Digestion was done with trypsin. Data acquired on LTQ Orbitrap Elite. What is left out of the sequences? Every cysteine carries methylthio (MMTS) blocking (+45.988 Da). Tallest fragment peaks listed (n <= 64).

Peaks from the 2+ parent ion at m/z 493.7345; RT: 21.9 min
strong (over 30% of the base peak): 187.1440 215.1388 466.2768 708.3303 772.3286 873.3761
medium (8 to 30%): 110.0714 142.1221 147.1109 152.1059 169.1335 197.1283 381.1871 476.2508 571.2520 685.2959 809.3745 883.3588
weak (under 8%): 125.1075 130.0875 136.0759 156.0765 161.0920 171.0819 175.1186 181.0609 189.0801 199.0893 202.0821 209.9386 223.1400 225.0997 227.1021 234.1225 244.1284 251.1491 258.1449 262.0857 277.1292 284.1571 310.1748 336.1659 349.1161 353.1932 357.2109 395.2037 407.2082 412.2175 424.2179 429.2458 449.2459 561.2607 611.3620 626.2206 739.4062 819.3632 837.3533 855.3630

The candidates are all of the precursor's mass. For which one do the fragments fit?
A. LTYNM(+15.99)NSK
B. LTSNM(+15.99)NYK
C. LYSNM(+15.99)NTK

B
Matches among the b and y ions: 4 for A, 8 for B and 2 for C.

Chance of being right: 99%
Annotation: 130.0875 [y1-NH3], 136.0759 [imm(Y)], 147.1109 [y1], 187.1440 [a2], 197.1283 [b2-H2O], 202.0821 [int(SN)], 215.1388 [b2], 262.0857 [int(NM(+15.99))], 284.1571 [b3-H2O], 310.1748 [y2], 349.1161 [int(SNM(+15.99))], 424.2179 [y3], 571.2520 [y4], 685.2959 [y5], 708.3303 [y6-CH4SO], 772.3286 [y6], 809.3745 [y7-CH4SO], 855.3630 [y7-H2O], 873.3761 [y7]